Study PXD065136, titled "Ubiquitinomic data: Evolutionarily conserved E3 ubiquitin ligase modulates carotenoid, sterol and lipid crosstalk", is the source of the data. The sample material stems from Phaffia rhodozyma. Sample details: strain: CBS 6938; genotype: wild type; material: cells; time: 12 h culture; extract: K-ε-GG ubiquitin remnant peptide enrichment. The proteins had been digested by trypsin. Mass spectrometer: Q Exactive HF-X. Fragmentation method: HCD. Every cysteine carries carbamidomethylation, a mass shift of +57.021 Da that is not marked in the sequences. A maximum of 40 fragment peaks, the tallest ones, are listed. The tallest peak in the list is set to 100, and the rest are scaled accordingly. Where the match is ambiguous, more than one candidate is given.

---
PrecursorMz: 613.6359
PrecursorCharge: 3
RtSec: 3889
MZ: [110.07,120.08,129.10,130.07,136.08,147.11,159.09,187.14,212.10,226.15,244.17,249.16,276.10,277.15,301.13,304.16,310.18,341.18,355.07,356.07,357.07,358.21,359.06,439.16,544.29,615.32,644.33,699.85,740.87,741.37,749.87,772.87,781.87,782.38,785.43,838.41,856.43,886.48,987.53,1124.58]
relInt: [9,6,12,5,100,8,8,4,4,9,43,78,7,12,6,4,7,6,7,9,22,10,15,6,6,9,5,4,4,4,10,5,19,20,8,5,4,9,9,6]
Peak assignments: y1 +K at 147.11; y2 +P at 244.17; y3 +N at 358.21; y4 +W at 544.29; y5 +A at 615.32; y7 +GL at 785.43; y8 +T at 886.48; y9 +T at 987.53; y10 +H at 1124.58; y11++ +Y at 644.33; y13++ +M[+15.9949]Q at 781.87; y14++ +I at 838.41; b2 +YI at 277.15; y1-H2O at 129.10; y2-H2O at 226.15; y3-NH3 at 341.18; y12-NH3++ at 699.85; y13-CH4SO++ at 749.87; y13-H2O++ at 772.87; a2 at 249.16; internal NP at 212.10; internal M[+15.9949]Q at 276.10; internal YH at 301.13; internal M[+15.9949]QY at 439.16; Imm-H at 110.07; Imm-Y at 136.08; Imm-W at 159.09; y13++ iso1 at 782.38
ID: YIM[+15.9949]QYHTTGLAWNPK, probability 99%
Modifications: oxidation on M3 | Elemental formula: C85H123N21O23S | Monoisotopic mass: 1837.8821 Da | Precursor error: +2.0 ppm | Matched intensity: 82%